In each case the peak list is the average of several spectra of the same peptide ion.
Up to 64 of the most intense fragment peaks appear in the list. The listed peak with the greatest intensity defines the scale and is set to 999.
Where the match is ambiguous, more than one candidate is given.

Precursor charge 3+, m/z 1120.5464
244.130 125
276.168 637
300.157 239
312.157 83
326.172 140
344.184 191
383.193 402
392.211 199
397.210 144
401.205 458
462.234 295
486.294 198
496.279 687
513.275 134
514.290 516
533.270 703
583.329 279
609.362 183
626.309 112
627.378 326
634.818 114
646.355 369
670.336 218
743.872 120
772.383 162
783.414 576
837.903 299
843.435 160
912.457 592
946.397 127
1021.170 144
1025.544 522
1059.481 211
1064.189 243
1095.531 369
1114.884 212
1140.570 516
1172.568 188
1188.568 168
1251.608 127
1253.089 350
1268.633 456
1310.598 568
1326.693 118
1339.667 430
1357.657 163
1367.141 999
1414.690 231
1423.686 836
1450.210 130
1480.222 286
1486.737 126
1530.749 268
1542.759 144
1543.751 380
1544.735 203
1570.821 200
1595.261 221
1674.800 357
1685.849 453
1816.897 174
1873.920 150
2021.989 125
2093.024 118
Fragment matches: 276.17: y2 | 462.23: y4 | 533.27: y5 | 646.36: y6 | 783.41: y7 | 392.21: y7 2+ | 912.46: y8 | 1025.54: y9 | 513.28: y9 2+ | 1140.57: y10 | 1268.63: y11 | 634.82: y11 2+ | 1339.67: y12 | 670.34: y12 2+ | 1486.74: y13 | 743.87: y13 2+ | 1543.75: y14 | 772.38: y14 2+ | 1674.80: y15 | 837.90: y15 2+ | 1095.53: y19 2+ | 1188.57: y21 2+ | 1253.09: y22 2+ | 1310.60: y23 2+ | 1367.14: y24 2+ | 1423.69: y25 2+ | 1480.22: y26 2+ | 1530.75: y27 2+ | 1595.26: y28 2+ | 300.16: b3 | 401.21: b4 | 514.29: b5 | 627.38: b6 | 1326.69: b12 | 1570.82: b14 | 1685.85: b15 | 843.44: b15 2+ | 1816.90: b16 | 1873.92: b17 | 1357.66: b24 2+ | 1251.61: y11-NH3 | 626.31: y11-NH3 2+ | 383.19: b4-H2O | 496.28: b5-H2O | 609.36: b6-H2O | 486.29: a5 | 1114.88: parent-NH3 3+ | 326.17: internal ETL-H2O | 344.18: internal ETL | 1544.74: y14 iso1
Rank 1: AVETLILDEADRMLDMGFAQDIEHIAGETR
How sure: 0.99
Modified residues: none
Elemental formula: C143H231N39O50S2
Theoretical neutral mass: 3358.6173 Da
Bonds covered: 24 of 29
Protein: ATP-dependent RNA helicase SrmB (srmB, P21507)
Protein positions: 150-179
Protein's organism: Escherichia coli

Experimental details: Organism(s): Escherichia coli. Fragmentation technique: HCD.